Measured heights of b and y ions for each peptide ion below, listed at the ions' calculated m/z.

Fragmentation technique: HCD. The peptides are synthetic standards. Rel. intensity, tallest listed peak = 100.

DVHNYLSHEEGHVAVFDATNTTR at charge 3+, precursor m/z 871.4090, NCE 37
175.119[42] y1
215.103[2] b2
276.167[8] y2
352.162[75] b3
377.214[7] y3
466.204[40] b4
483.725[3] b8(2+)
491.257[9] y4
548.246[7] b9(2+)
592.305[10] y5
612.768[4] b10(2+)
629.268[26] b5
641.278[7] b11(2+)
663.342[100] y6
709.808[18] b12(2+)
742.352[11] b6
759.342[4] b13(2+)
778.369[26] y7
794.861[3] b14(2+)
829.384[8] b7
892.422[4] y16(2+)
925.437[56] y8
966.443[5] b8
1024.506[44] y9
1095.543[90] y10
1194.611[38] y11
1224.528[6] b10
1281.549[12] b11
1331.670[7] y12
1388.692[9] y13
1517.734[6] y14
1646.777[4] y15

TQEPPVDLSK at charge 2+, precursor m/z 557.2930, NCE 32
147.113[2] y1
230.114[65] b2
234.145[5] y2
329.692[2] y6(2+)
347.229[6] y3
359.156[17] b3
378.219[16] y7(2+)
462.256[8] y4
561.324[2] y5
658.377[17] y6
755.430[100] y7
884.472[27] y8

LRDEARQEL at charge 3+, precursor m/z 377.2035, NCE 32
132.102[30] y1
135.600[1] b2(2+)
193.113[2] b3(2+)
257.635[3] b4(2+)
261.145[4] y2
270.192[10] b2
371.204[100] b6(2+)
385.219[25] b3
435.233[54] b7(2+)
499.754[44] b8(2+)
508.760[4] y8(2+)
514.262[30] b4
545.304[5] y4
585.299[13] b5
616.341[3] y5
741.400[4] b6

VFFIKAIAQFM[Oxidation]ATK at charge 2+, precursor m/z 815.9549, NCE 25
147.113[42] y1
247.144[12] b2
394.213[81] b3
507.297[18] b4
619.352[19] y11(2+)
692.886[42] y12(2+)
706.429[25] b6
741.360[20] y6
812.397[52] y7
819.513[18] b7
925.481[71] y8
996.518[100] y9
1124.613[45] y10

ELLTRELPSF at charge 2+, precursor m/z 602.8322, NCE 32
166.086[32] y1
243.134[22] b2
253.118[20] y2
350.171[82] y3
356.218[2] b3
371.708[2] b6(2+)
428.250[1] b7(2+)
463.255[2] y4
476.777[2] b8(2+)
613.367[12] b5
742.409[35] b6
748.399[8] y6
849.446[39] y7
855.493[100] b7
962.531[66] y8
1039.578[19] b9
1075.615[3] y9

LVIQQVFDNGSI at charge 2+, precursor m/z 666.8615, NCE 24
132.102[49] y1
213.160[50] b2
219.134[40] y2
276.155[15] y3
326.244[25] b3
390.198[12] y4
454.302[23] b4
505.225[23] y5
582.361[47] b5
652.294[66] y6
681.429[100] b6
751.362[18] y7
828.498[41] b7
879.421[12] y8
943.525[21] b8
1007.479[19] y9
1057.568[15] b9
1114.589[40] b10
1201.621[22] b11

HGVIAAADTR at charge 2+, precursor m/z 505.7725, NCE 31
175.119[10] y1
195.088[65] b2
276.167[45] y2
294.156[50] b3
391.194[1] y3
407.240[22] b4
462.231[6] y4
478.277[8] b5
533.268[17] y5
549.314[5] b6
604.305[46] y6
620.352[2] b7
717.389[72] y7
735.378[21] b8
816.457[43] y8
873.479[100] y9